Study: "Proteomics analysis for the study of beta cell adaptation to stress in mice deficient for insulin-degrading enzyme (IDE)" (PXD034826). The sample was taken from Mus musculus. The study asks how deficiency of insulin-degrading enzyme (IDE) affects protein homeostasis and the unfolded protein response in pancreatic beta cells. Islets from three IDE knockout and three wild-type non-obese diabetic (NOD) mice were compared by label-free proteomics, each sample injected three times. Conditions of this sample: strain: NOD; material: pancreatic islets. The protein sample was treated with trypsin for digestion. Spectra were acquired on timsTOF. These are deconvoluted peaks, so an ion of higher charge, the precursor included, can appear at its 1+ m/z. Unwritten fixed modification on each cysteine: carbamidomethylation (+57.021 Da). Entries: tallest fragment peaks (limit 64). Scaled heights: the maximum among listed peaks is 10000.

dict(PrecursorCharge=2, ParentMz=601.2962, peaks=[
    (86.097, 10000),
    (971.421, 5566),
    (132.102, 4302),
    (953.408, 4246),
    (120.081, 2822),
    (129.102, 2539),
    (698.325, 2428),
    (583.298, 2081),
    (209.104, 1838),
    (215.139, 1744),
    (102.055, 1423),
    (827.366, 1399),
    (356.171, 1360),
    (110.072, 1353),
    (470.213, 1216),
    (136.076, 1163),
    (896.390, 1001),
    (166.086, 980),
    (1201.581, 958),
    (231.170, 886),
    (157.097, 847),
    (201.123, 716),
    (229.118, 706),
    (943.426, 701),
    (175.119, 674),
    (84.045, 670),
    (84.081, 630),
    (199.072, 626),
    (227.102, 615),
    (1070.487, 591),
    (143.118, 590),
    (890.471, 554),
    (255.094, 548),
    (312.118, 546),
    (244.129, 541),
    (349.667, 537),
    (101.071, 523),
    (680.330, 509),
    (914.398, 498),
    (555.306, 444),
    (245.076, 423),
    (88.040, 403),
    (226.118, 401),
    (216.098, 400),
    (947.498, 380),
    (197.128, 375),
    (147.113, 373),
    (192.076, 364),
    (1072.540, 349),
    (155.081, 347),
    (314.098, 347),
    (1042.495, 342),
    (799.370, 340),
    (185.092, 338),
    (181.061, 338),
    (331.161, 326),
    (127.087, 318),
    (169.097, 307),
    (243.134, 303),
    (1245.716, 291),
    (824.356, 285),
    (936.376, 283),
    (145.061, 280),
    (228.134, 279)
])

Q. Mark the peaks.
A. [(132.102, "y1"), (231.170, "y2"), (209.104, "b2"), (356.171, "b3"), (470.213, "b4"), (583.298, "b5"), (698.325, "b6"), (349.667, "b6^2"), (827.366, "b7"), (914.398, "b8"), (971.421, "b9"), (1070.487, "b10"), (896.390, "b8-H2O"), (953.408, "b9-H2O"), (555.306, "a5"), (799.370, "a7"), (943.426, "a9"), (1042.495, "a10"), (1201.581, "precursor"), (129.102, "int GV-CO"), (145.061, "int SG"), (157.097, "int GV"), (201.123, "int LD-CO"), (226.118, "int SGV-H2O"), (228.134, "int NL"), (229.118, "int LD"), (244.129, "int SGV"), (245.076, "int DE"), (84.045, "imm E-H2O"), (86.097, "imm L/I"), (88.040, "imm D"), (102.055, "imm E"), (110.072, "imm H"), (120.081, "imm F")]

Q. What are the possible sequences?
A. AHFNLDESGVL, almost certain

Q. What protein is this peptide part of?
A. Hypoxia up-regulated protein 1 (Hyou1, Q9JKR6), residues 541 to 551.